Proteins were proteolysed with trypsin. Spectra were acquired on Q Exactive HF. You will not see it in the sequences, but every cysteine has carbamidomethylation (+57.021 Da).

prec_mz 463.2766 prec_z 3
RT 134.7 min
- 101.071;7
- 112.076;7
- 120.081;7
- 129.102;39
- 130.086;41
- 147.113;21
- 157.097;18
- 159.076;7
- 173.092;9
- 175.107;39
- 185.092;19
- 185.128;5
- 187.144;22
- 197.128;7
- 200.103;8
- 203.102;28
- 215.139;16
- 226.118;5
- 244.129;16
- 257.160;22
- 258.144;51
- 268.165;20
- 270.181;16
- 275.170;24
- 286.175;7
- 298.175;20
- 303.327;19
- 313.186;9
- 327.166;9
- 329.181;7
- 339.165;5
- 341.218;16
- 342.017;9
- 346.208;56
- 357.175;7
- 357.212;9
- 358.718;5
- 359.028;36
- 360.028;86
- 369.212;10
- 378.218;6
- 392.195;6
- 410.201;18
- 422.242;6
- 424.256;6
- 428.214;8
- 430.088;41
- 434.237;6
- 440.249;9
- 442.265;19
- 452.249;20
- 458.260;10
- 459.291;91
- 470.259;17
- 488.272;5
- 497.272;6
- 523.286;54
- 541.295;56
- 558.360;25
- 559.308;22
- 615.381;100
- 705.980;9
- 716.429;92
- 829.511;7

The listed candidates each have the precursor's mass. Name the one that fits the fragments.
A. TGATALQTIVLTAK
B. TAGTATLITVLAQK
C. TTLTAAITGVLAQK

It is C, TTLTAAITGVLAQK. Looking at matched b and y ions, we get 3 for A, 6 for B and 12 for C.

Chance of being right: 0.99
Peak annotations: y1 147.113, y2 275.170, y3 346.208, y4 459.291, y5 558.360, y6 615.381, y7 716.429, y7^2+ 358.718, y8 829.511, b2 203.102, b5 488.272, b6 559.308, y1-H2O 129.102, y1-NH3 130.086, y2-H2O 257.160, y2-NH3 258.144, y3-NH3 329.181, y4-NH3 442.265, b2-H2O 185.092, b3-H2O 298.175, b5-H2O 470.259, b6-H2O 541.295, a2 175.107, GV internal 157.097, TG internal 159.076, TA internal 173.092, AI internal 185.128, TL-CO internal 187.144, TL-H2O internal 197.128, AQ internal 200.103, TL internal 215.139, TAA-H2O internal 226.118, TAA internal 244.129, LTA-H2O internal 268.165, GVL internal 270.181, LTA internal 286.175, LAQ internal 313.186, GVLA internal 341.218, LTAA internal 357.212, imm(Q) 101.071